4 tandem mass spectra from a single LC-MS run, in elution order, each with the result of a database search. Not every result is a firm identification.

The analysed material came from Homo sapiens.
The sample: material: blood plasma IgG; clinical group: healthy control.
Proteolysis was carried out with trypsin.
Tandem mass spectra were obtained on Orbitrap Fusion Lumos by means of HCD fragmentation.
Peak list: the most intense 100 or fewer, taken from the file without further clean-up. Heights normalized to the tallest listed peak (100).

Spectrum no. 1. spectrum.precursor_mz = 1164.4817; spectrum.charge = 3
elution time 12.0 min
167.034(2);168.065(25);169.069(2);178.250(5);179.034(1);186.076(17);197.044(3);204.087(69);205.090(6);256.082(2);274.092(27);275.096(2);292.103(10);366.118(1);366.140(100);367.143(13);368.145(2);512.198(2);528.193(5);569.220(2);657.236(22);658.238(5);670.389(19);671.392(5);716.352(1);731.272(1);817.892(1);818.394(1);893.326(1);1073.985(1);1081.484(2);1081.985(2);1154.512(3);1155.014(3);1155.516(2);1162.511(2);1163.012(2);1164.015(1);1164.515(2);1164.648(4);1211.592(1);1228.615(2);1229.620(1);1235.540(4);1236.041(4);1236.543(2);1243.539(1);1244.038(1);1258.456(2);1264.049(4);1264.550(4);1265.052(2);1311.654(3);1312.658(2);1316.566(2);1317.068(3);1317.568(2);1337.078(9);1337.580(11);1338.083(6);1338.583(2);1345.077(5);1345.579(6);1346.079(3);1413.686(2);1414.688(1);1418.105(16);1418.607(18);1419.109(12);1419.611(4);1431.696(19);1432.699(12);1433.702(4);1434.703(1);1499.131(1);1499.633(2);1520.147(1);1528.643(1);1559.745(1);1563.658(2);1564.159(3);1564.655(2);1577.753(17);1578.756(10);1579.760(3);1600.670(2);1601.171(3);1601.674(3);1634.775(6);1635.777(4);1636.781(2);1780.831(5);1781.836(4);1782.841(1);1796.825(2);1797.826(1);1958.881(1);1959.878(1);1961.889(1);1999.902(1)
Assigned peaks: none
Putative IDs: unidentified

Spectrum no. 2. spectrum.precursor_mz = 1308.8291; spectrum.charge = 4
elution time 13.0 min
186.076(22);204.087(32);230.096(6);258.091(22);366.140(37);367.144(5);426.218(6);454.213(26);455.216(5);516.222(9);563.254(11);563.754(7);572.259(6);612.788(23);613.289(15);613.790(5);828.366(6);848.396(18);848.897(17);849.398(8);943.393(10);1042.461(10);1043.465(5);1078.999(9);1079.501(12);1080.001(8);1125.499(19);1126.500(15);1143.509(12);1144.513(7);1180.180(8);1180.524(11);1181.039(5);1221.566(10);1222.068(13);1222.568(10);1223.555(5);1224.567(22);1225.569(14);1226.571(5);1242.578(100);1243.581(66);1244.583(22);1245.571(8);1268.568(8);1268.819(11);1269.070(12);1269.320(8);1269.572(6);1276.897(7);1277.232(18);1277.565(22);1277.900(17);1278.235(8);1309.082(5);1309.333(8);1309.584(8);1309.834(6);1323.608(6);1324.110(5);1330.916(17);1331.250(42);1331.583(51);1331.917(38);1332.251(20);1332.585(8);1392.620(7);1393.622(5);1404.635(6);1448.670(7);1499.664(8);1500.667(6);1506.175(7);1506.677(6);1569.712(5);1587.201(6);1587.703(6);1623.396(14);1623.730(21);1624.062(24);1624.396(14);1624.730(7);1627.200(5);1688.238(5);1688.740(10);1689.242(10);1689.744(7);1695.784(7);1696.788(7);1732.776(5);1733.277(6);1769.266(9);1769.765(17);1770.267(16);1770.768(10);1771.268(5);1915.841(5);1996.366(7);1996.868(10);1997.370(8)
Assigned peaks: none
Putative IDs: not identified

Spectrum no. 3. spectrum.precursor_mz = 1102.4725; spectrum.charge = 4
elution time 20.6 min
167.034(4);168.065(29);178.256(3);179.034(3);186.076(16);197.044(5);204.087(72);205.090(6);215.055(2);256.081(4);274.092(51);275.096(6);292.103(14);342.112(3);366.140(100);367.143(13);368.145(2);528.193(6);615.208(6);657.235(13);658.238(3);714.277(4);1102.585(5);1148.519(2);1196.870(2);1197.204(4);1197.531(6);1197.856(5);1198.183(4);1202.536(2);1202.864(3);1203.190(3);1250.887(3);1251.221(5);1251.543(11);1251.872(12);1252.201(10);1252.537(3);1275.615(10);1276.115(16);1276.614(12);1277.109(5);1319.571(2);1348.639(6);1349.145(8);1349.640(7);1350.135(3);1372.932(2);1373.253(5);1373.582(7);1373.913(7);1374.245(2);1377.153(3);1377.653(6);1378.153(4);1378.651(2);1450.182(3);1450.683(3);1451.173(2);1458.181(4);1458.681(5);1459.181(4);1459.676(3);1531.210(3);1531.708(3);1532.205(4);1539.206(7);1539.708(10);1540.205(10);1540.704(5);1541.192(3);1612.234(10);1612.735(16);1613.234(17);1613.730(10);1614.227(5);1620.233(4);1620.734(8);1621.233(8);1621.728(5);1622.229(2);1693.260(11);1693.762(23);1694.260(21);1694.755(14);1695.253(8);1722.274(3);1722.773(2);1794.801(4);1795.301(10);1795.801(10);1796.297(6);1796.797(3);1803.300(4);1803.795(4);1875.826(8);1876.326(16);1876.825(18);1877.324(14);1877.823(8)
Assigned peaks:
- y2, 342.112
- y5, 615.208
- y6, 714.277
- HexNAc-2H2O oxonium, 168.065
- HexNAc-H2O oxonium, 186.076
- HexNAc oxonium, 204.087
- NeuAc-H2O oxonium, 274.092
- NeuAc oxonium, 292.103
- HexHexNAc oxonium, 366.140
- Hex2HexNAc oxonium, 528.193
- HexHexNAcNeuAc oxonium, 657.235
- Y1(2+), 1275.615
- Y1+Fuc(2+), 1348.639
- Y2(2+), 1377.153
- Y2+Fuc(2+), 1450.182
- Y3(2+), 1458.181
- Y4(2+), 1539.206
- Y5(2+), 1620.233
- HexNAc oxonium+i, 205.090
- NeuAc-H2O oxonium+i, 275.096
- HexHexNAc oxonium+i, 367.143
- HexHexNAc oxonium+2i, 368.145
- HexHexNAcNeuAc oxonium+i, 658.238
- Y1(2+)+i, 1276.115
- Y1(2+)+2i, 1276.614
- Y1(2+)+3i, 1277.109
- Y1+Fuc(2+)+i, 1349.145
- Y1+Fuc(2+)+2i, 1349.640
- Y1+Fuc(2+)+3i, 1350.135
- Y2(2+)+i, 1377.653
- Y2(2+)+2i, 1378.153
- Y2(2+)+3i, 1378.651
- Y2+Fuc(2+)+i, 1450.683
- Y2+Fuc(2+)+2i, 1451.173
- Y3(2+)+i, 1458.681
- Y3(2+)+2i, 1459.181
- Y3(2+)+3i, 1459.676
- Y4(2+)+i, 1539.708
- Y4(2+)+2i, 1540.205
- Y4(2+)+3i, 1540.704
- Y5(2+)+i, 1620.734
- Y5(2+)+2i, 1621.233
- Y5(2+)+3i, 1621.728
Putative IDs:
#1 LAGKPTHVN(HexNAc4Hex5Fuc1NeuAc1)VSVVMAEVDGTC(cam)Y (highly likely, 90%)

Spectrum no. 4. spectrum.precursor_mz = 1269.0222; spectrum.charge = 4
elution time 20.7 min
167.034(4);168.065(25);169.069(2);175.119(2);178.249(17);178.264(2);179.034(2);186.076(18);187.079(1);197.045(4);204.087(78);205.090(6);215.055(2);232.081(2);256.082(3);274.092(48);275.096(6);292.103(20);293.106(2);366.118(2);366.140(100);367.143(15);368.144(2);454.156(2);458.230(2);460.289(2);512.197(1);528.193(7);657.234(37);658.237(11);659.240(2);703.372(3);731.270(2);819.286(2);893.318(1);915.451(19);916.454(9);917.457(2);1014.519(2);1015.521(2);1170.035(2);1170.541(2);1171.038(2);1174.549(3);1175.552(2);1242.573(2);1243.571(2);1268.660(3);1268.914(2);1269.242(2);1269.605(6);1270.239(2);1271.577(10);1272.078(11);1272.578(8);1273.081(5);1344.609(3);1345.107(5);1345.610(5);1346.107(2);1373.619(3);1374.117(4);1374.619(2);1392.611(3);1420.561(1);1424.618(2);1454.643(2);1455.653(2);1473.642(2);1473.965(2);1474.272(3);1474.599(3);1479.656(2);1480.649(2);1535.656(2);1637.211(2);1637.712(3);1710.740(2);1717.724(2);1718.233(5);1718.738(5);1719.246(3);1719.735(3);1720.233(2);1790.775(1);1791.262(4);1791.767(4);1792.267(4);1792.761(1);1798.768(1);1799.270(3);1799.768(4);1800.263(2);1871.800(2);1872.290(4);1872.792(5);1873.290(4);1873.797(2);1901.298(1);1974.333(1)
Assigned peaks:
- y1, 175.119
- y4, 460.289
- y6, 703.372
- y8, 915.451
- y8(2+), 458.230
- y9, 1014.519
- y10, 1174.549
- y12, 1392.611
- y13, 1479.656
- b13, 1424.618
- HexNAc-2H2O oxonium, 168.065
- HexNAc-H2O oxonium, 186.076
- HexNAc oxonium, 204.087
- NeuAc-H2O oxonium, 274.092
- NeuAc oxonium, 292.103
- HexHexNAc oxonium, 366.140
- HexHexNAcFuc oxonium, 512.197
- Hex2HexNAc oxonium, 528.193
- HexHexNAcNeuAc oxonium, 657.234
- Y0(2+), 1170.035
- Y1(2+), 1271.577
- Y1+Fuc(2+), 1344.609
- HexNAc-2H2O oxonium+i, 169.069
- HexNAc-H2O oxonium+i, 187.079
- HexNAc oxonium+i, 205.090
- NeuAc-H2O oxonium+i, 275.096
- NeuAc oxonium+i, 293.106
- HexHexNAc oxonium+i, 367.143
- HexHexNAc oxonium+2i, 368.144
- HexHexNAcNeuAc oxonium+i, 658.237
- HexHexNAcNeuAc oxonium+2i, 659.240
- y8+i, 916.454
- y8+2i, 917.457
- y9+i, 1015.521
- Y0(2+)+i, 1170.541
- Y0(2+)+2i, 1171.038
- y10+i, 1175.552
- Y1(2+)+i, 1272.078
- Y1(2+)+2i, 1272.578
- Y1(2+)+3i, 1273.081
- Y1+Fuc(2+)+i, 1345.107
- Y1+Fuc(2+)+2i, 1345.610
- Y1+Fuc(2+)+3i, 1346.107
- y13+i, 1480.649
Putative IDs:
#1 GLTFQQNASSMC(cam)VPDQDTAIR, glycosylated (about 2733 Da of glycan, composition uncertain), taking the precursor as the M+1 isotope peak (highly likely, 90%)